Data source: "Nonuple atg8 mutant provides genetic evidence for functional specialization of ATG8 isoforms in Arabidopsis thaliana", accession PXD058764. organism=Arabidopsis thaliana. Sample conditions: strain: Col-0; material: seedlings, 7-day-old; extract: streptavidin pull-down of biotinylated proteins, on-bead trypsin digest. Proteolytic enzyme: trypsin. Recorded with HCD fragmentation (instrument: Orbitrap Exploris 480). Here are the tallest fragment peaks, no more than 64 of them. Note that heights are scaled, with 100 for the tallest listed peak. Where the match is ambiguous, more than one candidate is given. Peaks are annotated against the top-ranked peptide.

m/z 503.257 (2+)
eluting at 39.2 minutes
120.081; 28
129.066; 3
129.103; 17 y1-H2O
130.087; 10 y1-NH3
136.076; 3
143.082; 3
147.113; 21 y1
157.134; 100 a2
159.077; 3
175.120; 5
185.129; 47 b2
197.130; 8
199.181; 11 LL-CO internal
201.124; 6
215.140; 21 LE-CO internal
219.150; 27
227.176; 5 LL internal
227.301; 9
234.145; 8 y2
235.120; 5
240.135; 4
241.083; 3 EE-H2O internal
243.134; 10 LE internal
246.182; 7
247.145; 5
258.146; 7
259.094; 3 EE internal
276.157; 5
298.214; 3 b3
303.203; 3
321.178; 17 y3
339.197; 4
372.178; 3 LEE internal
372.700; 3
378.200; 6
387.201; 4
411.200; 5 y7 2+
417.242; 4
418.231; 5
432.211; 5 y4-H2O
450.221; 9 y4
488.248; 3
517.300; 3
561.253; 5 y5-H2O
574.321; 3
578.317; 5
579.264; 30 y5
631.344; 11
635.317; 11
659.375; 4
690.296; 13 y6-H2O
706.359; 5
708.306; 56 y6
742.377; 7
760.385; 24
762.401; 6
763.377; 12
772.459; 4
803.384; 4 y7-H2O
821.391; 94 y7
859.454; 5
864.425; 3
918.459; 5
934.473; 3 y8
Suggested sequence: ALLEEESSK (confidence 0.99)
PTMs: none
Elemental formula: C42H72N10O18
Calculated monoisotopic mass: 1004.5026 Da
Cleavages seen: 8 of 8